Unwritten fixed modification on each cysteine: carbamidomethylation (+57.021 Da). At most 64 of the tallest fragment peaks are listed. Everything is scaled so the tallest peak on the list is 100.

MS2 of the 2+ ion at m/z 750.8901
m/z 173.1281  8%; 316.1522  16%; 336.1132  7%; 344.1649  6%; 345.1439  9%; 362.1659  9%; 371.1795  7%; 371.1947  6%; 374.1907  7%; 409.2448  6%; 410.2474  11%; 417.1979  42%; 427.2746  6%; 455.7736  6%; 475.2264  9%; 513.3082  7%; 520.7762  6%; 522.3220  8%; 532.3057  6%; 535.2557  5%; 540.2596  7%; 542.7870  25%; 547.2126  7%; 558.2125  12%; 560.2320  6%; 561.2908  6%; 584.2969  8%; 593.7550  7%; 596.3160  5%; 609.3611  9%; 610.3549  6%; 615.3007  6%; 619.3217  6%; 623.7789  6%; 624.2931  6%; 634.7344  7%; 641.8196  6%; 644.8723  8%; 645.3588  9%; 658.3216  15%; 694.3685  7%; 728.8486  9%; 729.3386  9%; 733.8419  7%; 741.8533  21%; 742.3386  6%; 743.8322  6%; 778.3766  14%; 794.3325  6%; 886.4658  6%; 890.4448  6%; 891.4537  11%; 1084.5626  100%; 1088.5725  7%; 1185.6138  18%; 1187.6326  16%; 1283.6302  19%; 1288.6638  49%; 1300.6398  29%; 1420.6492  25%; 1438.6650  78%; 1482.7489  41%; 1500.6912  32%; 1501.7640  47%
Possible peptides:
1. TVDTPTYNSIVYK (0.90)
PTMs: none; Elemental formula: C68H105N15O23; Calculated monoisotopic mass: 1499.7508 Da; Intensity explained: 29%; Backbone bonds with an ion: 6 of 12; From protein: Putative ABC transporter peptide-binding protein BruAb2_0792 (BruAb2_0792, Q577J8); Location: 393-405; Observed mass: 1499.766 Da; Order not fixed by the main ion series: T1-V2, P5-T6, Y7-N8, S9-I10, V11-K13
Ion assignments: y3 409.2448, y5 609.3611, y7 886.4658, y9 1084.5626, y9++ 542.7870, y10 1185.6138, y11 1300.6398, b3 316.1522, b4 417.1979, b6 615.3007, y11-H2O++ 641.8196, a2 173.1281

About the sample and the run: The sample was sourced from Brucella abortus. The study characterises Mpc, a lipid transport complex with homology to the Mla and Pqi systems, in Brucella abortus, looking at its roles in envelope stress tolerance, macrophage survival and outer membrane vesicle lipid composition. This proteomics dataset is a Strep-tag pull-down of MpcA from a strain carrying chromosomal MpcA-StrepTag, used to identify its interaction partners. Experimental condition: material: cell lysate; extract: Strep-tag affinity pull-down of MpcA (MagStrep XT beads). Peptides were generated by digestion with trypsin. For these measurements the instrument was timsTOF Pro.